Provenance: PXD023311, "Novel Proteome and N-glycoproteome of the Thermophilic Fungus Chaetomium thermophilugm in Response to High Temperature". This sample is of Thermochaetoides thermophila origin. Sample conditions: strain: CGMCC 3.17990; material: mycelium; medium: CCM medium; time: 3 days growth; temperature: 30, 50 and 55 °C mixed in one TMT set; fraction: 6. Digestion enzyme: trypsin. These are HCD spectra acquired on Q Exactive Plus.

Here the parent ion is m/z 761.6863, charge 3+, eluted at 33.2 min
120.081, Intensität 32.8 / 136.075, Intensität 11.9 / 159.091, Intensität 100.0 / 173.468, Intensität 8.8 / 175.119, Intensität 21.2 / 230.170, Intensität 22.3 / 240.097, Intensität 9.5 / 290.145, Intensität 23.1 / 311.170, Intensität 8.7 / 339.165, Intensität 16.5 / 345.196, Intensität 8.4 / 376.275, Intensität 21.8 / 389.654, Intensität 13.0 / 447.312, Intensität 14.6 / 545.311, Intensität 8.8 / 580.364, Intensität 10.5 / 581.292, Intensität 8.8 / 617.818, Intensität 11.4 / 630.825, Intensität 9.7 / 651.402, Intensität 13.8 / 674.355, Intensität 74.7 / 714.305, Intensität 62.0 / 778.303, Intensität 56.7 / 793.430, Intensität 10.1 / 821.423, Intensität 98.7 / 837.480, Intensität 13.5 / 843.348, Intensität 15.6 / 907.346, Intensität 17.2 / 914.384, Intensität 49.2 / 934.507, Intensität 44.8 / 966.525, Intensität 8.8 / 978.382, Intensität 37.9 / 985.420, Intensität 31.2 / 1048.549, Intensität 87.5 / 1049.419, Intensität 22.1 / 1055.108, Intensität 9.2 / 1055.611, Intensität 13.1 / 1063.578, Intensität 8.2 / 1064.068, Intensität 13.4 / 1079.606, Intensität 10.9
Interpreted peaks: 175.119 [y1 +R] | 290.145 [y2 +D] | 778.303 [y6] | 389.654 [y6²⁺] | 907.346 [y7 +E] | 978.382 [y8 +A] | 1049.419 [y9 +A] | 345.196 [b1 +(tmt)-D] | 545.311 [b3 +VT] | 674.355 [b4 +E] | 821.423 [b5 +F] | 934.507 [b6 +L] | 1048.549 [b7 +N] | 714.305 [y6-CH4SO] | 843.348 [y7-CH4SO] | 914.384 [y8-CH4SO] | 985.420 [y9-CH4SO] | 793.430 [a5] | 120.081 [immonium F] | 159.091 [immonium W] | 230.170 [tag ion]
Suggested sequence: (tmt)-DVTEFLNWAAEPEM(ox)DDR
Confidence: very strong
Modified residues: a TMT 6/10/11-plex tag on the N-terminus and oxidation on M14
Elemental formula: C96[13C]4H148N23[15N]O35S
Precursor mass error: +0.3 ppm
Matched intensity: 79%
Cleavages seen: 12 of 16
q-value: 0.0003
From protein: quinol--cytochrome-c reductase (CTHT_0059510, G0SES2)
Measured neutral mass: 2282.037 Da
Residues the ladder does not order: V2-T3, P12-D15